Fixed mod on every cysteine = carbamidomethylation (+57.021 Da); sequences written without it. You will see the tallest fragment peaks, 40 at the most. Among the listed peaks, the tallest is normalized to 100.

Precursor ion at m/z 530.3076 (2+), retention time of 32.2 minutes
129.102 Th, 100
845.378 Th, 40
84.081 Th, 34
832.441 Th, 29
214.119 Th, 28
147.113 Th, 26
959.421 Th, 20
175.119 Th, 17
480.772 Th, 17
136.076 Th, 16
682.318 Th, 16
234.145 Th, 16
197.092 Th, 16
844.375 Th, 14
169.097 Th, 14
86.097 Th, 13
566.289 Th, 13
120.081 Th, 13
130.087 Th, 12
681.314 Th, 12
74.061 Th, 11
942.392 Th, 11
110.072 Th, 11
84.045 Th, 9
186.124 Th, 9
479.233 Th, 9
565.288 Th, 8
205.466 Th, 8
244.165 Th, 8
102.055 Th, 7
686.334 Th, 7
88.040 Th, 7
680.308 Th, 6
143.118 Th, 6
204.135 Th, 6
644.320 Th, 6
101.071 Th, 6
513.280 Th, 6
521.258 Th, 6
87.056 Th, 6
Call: VKDDVDKLK
Estimated probability: 90%
Other contenders: none close
Calculated mass: 1058.5972 Da; Precursor error: +3.3 ppm; Intensity explained: 39%; From protein: ORC ubiquitin ligase 1 (OBI1, Q5W0B1); Protein positions: 174-182; Neutral mass: 1058.601 Da; Order taken from the database: D3-L8
Annotated peaks: immonium K-NH3 (84.081), immonium L/I (86.097), immonium D (88.040), y1-H2O (129.102), y1-NH3 (130.087), y1 (147.113), y8++ (480.772), y7 (832.441)

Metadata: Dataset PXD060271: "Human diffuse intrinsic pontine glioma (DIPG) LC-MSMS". The sample analysed here came from Homo sapiens. The proteins had been digested by trypsin. Fragmentation was carried out by HCD, with Q Exactive HF as the instrument.